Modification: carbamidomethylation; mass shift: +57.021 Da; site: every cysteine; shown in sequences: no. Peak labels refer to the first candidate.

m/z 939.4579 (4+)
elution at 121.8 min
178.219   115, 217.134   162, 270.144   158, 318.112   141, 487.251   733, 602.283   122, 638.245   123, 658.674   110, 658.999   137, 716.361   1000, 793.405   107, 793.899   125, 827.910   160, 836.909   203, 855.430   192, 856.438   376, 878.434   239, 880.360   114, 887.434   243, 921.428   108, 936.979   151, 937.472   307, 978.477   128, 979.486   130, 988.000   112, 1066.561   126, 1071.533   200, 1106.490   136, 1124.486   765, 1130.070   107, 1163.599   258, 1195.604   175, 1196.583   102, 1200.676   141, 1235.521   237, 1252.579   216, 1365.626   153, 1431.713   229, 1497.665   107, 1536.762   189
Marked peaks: y4 487.251 | y5 602.283 | int. PFDYD 638.245 | b18³⁺ 658.674 | b12²⁺ 716.361 | b14²⁺ 793.405 | b15-H2O²⁺ 827.910 | b15²⁺ 836.909 | b16-H2O²⁺ 878.434 | y7 880.360 | b16²⁺ 887.434 | b17²⁺ 936.979 | b18-H2O²⁺ 978.477 | b20-H2O²⁺ 1071.533 | y9-H2O 1106.490 | y9 1124.486 | b21²⁺ 1130.070 | b22²⁺ 1195.604 | y10-NH3 1235.521 | y11 1365.626 | b12 1431.713
Ranking:
* RYCVRPNSGIIDPGSTVTVSVMLQPFDYDPNEK | strong, 90%
Calculated monoisotopic mass: 3753.8131 Da; Precursor mass error: -2.8 ppm; Explained intensity: 63%; Bonds covered: 12 of 32; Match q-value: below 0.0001; Protein match: Vesicle-associated membrane protein-associated protein A (VAPA, Q9P0L0); Species: Homo sapiens; Observed mass: 3753.802 Da

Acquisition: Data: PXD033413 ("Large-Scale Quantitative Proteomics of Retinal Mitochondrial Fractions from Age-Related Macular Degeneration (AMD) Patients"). Species: Homo sapiens. Sample conditions: material: retinal pigment epithelium, organelle-enriched fraction; clinical group: early AMD (Minnesota Grading System stage 2). Digestion was done with trypsin. For these measurements the instrument was Orbitrap Fusion Lumos.